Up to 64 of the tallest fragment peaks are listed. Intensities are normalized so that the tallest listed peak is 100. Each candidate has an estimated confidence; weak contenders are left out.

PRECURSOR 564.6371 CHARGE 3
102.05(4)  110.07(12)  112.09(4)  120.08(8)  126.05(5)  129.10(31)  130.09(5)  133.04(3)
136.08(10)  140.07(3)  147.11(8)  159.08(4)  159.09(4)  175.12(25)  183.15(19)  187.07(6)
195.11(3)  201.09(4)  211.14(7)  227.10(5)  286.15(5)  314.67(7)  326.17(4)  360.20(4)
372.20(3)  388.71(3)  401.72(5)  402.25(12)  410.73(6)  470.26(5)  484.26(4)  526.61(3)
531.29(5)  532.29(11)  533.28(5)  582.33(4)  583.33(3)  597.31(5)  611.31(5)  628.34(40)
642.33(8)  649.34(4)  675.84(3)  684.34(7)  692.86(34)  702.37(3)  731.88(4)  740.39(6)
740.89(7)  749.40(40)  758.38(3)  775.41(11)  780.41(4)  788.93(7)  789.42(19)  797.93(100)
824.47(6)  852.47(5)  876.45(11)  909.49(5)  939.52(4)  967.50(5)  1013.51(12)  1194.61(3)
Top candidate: PPLSQRHTFPEVQR
Est. probability: 99%
Mods: none
Theoretical neutral mass: 1690.8903 Da
Precursor error: -0.5 ppm
Matched intensity: 71%
Bonds covered: 11 of 13
Order not fixed by the main ion series: Q5-R6, V12-Q13
Peaks accounted for: 102.05 imm. E | 110.07 imm. H | 112.09 imm. R-NH3 | 120.08 imm. F | 175.12 y1 | 183.15 int(PL-CO) | 195.11 b2 | 211.14 int(PL) | 227.10 int(PE) | 286.15 y2-NH3 | 314.67 y5++ | 326.17 int(PEV) | 372.20 int(SQR) | 402.25 y3 | 531.29 y4 | 532.29 y13+++ | 582.33 int(PLSQR) | 611.31 y5-NH3 | 628.34 y5 | 649.34 y10++ | 684.34 y11-NH3++ | 692.86 y11++ | 740.39 y12-H2O++ | 740.89 y12-NH3++ | 749.40 y12++ | 758.38 y6-NH3 | 775.41 y6 | 788.93 y13-H2O++ | 789.42 y13-NH3++ | 797.93 y13++ | 876.45 y7 | 1013.51 y8

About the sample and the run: Which fragmentation method? HCD. Origin: chemical peptide synthesis.